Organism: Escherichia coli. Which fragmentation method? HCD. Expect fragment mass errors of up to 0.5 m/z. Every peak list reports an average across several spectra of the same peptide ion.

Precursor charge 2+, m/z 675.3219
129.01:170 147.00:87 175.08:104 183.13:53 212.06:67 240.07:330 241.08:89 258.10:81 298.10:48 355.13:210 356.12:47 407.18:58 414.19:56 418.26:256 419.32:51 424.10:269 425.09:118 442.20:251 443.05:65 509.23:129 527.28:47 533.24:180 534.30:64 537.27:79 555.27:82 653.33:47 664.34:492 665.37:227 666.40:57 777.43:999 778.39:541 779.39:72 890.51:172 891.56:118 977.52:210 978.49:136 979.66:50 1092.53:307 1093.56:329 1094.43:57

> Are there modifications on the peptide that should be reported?
No, none.

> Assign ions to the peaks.
175.08: y(1)
240.07: b(2)-H2O
258.10: b(2)
355.13: b(3)-H2O
418.26: y(4)
419.32: y(4) isotope
442.20: b(4)-H2O
533.24: y(5)
534.30: y(5) isotope
555.27: b(5)-H2O
664.34: y(6)
665.37: y(6) isotope
777.43: y(7)
778.39: y(7) isotope
890.51: y(8)
891.56: y(8) isotope
977.52: y(9)
978.49: y(9) isotope
1092.53: y(10)

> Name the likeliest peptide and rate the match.
EQDSIIMDAATR
Confidence in the match: near certain
Alternative assignments: n/a

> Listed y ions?
y1, y4, y5, y6, y7, y8, y9 and y10.

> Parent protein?
DNA mismatch repair protein MutS (mutS, P23909), residues 263 to 274.

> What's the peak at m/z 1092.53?
At m/z 1092.53 the ion is y(10), which denotes the last 10 residues (DSIIMDAATR), charge 1+.

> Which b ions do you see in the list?
b2.